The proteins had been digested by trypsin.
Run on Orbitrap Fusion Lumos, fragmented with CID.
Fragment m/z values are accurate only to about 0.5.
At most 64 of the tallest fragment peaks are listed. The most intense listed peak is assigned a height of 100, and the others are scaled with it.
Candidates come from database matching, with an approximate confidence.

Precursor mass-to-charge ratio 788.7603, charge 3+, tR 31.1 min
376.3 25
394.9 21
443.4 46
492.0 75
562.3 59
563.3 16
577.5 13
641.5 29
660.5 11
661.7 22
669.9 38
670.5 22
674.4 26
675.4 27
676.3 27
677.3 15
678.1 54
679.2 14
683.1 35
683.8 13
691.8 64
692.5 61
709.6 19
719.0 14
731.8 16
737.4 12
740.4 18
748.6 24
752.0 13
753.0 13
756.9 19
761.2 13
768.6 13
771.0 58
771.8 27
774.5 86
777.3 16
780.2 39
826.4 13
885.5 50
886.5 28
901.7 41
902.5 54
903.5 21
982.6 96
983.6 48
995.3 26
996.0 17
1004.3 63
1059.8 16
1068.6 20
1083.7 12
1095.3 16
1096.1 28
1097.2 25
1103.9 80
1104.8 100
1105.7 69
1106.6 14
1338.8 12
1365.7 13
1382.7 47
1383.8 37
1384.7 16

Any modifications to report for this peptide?
Affirmative: a TMT 6/10/11-plex tag on the N-terminus and a TMT 6/10/11-plex tag on K18.

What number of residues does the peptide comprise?
It contains 18 residues.

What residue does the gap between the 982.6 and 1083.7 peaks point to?
The residue mass of threonine (T) is 101.0, which matches the gap of 101.1.

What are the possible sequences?
#1 [TMT6plex]-QGANSRPVNQTPPPEGEK[TMT6plex] (near certain)

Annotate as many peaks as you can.
mz,ion
376.3,y1
562.3,y3
394.9,y5^2
885.5,y6
443.4,y6^2
982.6,y7
492.0,y7^2
1083.7,y8
1004.3,y17^2
669.9,y17^3
577.5,b9^2
641.5,b10^2
1382.7,b11
691.8,b11^2
740.4,b12^2
826.4,b6-NH3
683.1,b11-H2O^2
780.2,b13-H2O^2
995.3,b17^2 or y17-H2O^2
563.3,y3 13C
886.5,y6 13C
983.6,y7 13C
1383.8,b11 13C

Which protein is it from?
Tumor necrosis factor receptor superfamily member 16 (Ngfr, Q9Z0W1), residues 286 to 303.

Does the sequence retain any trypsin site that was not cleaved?
None.

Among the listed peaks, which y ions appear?
y1, y3, y5, y6, y7, y8 and y17.